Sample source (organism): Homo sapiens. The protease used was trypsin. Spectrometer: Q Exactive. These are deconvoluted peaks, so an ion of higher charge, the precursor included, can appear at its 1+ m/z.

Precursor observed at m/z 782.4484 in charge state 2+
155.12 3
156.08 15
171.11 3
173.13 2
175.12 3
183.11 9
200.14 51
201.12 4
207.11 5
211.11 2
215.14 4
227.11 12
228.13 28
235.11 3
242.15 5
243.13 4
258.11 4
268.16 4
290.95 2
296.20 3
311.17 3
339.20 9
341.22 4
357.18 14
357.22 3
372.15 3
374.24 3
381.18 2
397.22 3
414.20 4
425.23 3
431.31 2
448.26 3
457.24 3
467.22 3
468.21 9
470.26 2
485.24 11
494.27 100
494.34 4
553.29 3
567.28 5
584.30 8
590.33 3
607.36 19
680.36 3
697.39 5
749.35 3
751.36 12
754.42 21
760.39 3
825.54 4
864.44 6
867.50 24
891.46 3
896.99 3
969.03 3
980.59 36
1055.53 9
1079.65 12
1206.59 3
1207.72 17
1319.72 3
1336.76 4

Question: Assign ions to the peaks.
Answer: y1 = 156.08, y2 = 227.11, y4 = 397.22, y5 = 494.27, y6 = 607.36, y7 = 754.42, y8 = 867.50, y9 = 980.59, y10 = 1079.65, y12 = 1207.72, y13 = 1336.76, b2 = 228.13, b3 = 357.18, b4 = 414.20, b5 = 485.24, b6 = 584.30, b7 = 697.39, b2-NH3 = 211.11, b5-H2O = 467.22, b5-NH3 = 468.21, b6-NH3 = 567.28, b7-NH3 = 680.36, a2 = 200.14, a5 = 457.24, internal-AV = 171.11, internal-IE-CO = 215.14, internal-GLA = 242.15, internal-IE = 243.13, internal-EGA = 258.11, internal-LPG = 268.16, internal-PGLA = 339.20, internal-GAVL = 341.22, internal-LIF = 374.24

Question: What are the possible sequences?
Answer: NIEGAVLIFLPGLAH
Estimated probability: 99%

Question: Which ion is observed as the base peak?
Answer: For m/z 494.27, the assignment is y5: the last 5 residues (PGLAH), charge 1+.